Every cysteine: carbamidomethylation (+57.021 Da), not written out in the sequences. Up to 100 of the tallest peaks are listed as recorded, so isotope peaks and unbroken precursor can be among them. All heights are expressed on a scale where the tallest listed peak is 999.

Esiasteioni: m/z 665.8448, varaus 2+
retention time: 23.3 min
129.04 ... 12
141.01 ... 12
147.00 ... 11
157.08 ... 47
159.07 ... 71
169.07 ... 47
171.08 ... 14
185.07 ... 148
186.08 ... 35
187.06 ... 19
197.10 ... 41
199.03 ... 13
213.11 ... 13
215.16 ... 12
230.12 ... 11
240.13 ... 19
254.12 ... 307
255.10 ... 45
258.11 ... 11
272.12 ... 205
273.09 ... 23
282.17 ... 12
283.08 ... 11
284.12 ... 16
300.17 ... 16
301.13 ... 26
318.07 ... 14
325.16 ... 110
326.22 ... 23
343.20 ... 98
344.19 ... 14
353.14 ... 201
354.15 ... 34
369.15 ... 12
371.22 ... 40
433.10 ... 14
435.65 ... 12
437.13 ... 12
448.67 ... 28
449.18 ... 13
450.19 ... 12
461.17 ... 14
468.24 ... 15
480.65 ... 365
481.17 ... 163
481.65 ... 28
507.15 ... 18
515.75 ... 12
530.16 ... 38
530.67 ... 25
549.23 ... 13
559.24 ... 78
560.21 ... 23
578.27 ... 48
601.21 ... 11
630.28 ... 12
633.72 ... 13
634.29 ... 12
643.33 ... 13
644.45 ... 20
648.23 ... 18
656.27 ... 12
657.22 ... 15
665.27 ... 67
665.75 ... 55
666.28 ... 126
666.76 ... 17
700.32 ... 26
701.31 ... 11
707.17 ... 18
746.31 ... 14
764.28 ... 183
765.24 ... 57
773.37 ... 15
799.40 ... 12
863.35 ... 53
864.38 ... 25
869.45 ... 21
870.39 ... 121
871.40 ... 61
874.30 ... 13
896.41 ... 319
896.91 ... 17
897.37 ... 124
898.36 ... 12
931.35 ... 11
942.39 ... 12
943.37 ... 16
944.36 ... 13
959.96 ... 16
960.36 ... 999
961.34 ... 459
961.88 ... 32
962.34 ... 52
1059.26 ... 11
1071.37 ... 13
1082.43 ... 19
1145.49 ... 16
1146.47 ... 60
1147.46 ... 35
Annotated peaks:
960.36  y9
961.34  y9 isotope
480.65  y9++
254.12  b3-H2O
272.12  b3
353.14  b4-H2O
764.28  y7
185.07  b2
343.20  a4
1146.47  y11
765.24  y7 isotope
863.35  y8
578.27  y5
371.22  b4
530.16  y10++
1147.46  y11 isotope
864.38  y8 isotope
Top hit: IASVPVGEAM[+15.9949]QGR
Probability correct: 99%
Modifications: oxidation on M10 | Precursor mass error: +3.0 ppm | Intensity explained: 56% | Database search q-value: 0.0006 | Measured neutral mass: 1329.675 Da

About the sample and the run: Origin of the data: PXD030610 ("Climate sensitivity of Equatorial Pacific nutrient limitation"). Recorded for this sample: organism: marine plankton community; material: filtered near-surface seawater particles. Enzyme used for proteolysis: trypsin. Acquisition was done on Orbitrap Fusion. Fragment m/z values are accurate only to about 0.5.